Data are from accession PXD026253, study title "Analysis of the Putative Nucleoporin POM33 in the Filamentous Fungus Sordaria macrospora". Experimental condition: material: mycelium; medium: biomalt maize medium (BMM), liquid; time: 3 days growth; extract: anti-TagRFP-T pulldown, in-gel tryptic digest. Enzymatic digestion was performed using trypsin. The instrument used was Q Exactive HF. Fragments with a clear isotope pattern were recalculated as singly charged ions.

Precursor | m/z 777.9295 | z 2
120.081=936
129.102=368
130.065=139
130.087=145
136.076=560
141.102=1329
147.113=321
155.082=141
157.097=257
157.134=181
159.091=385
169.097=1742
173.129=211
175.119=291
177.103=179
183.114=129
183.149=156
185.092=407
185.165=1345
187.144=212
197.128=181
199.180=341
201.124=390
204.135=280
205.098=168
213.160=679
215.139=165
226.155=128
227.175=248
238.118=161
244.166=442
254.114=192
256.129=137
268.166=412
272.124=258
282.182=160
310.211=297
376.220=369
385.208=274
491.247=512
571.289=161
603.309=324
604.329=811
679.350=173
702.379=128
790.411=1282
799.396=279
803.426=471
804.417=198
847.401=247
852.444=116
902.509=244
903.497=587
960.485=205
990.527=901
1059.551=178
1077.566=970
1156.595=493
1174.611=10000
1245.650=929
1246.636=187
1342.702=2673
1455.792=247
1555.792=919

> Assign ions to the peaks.
y11+ = 1174.611, y13+ = 1342.702, internal-PA = 169.097, a2+ = 185.165, internal-PA-CO = 141.102, y7+ = 790.411, y10+ = 1077.566, y12+ = 1245.650, y9+ = 990.527, y6+ = 604.329, b2+ = 213.160, y8+ = 903.497, y5+ = 491.247, y11-H2O+ = 1156.595, internal-PS = 185.092, internal-SL = 201.124, Imm-W = 159.091, y4+ = 376.220, y1-H2O+ = 129.102, y1+ = 147.113, b3+ = 310.211, y2+ = 204.135, internal-PSSL = 385.208, internal-PSS = 272.124, internal-PS-CO = 157.097, y14+ = 1455.792, internal-SL-CO = 173.129, internal-PSS-H2O = 254.114, y10-H2O+ = 1059.551, internal-APS-H2O = 238.118, internal-PSSLW = 571.289, internal-LPA = 282.182, y1-NH3+ = 130.087, internal-APS = 256.129, internal-SL-H2O = 183.114

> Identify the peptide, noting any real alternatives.
VLPAPSSLWLDATGK, probability 99%

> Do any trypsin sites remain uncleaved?
None were missed.

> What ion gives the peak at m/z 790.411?
Identity of m/z 790.411: y7+ - the last 7 residues (WLDATGK), charge 1+.